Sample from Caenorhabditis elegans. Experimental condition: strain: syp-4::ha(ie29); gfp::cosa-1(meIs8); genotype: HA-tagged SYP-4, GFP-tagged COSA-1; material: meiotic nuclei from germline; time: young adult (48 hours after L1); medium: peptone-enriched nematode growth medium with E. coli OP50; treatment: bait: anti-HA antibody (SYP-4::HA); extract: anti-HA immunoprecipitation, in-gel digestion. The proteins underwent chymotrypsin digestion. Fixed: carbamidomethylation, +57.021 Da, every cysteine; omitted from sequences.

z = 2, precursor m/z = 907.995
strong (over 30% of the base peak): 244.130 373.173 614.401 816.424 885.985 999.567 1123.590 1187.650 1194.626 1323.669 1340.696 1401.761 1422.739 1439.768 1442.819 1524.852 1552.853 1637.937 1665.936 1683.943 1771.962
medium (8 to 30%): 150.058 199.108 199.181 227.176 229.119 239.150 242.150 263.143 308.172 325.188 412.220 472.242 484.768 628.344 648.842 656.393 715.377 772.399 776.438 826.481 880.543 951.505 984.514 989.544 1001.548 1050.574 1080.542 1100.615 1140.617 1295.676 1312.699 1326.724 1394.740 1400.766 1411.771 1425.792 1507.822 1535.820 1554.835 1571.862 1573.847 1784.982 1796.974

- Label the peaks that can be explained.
  150.06 is y1 | 199.11 is internal TP | 199.18 is internal II-28 | 227.18 is internal II | 229.12 is internal VE | 244.13 is b3 | 263.14 is y2 | 373.17 is b4 | 472.24 is b5 | 628.34 is b6 | 715.38 is b7 | 816.42 is b8 | 984.51 is b10 | 999.57 is y9 | 1100.62 is y10 | 1123.59 is b11-17 | 1140.62 is b11 | 1187.65 is y11 | 1194.63 is b12-17 | 1312.70 is a13 | 1323.67 is b13-17 | 1326.72 is y12-17 | 1340.70 is b13 | 1411.77 is a14 | 1422.74 is b14-17 | 1425.79 is y13-17 | 1439.77 is b14 | 1442.82 is y13 | 1524.85 is a15 | 1535.82 is b15-17 | 1552.85 is b15 | 1554.84 is y14-17 | 1571.86 is y14 | 1637.94 is a16 | 1665.94 is b16

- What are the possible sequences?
  1) SGVEVRSTPARAEVIIM - very strong

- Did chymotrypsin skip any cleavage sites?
  It has none.

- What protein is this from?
  Small ribosomal subunit protein uS3 (rps-3, P48152), residues 37 to 53.

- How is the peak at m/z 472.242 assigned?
  The ion b5 accounts for m/z 472.242: the first 5 residues (SGVEV), charge 1+.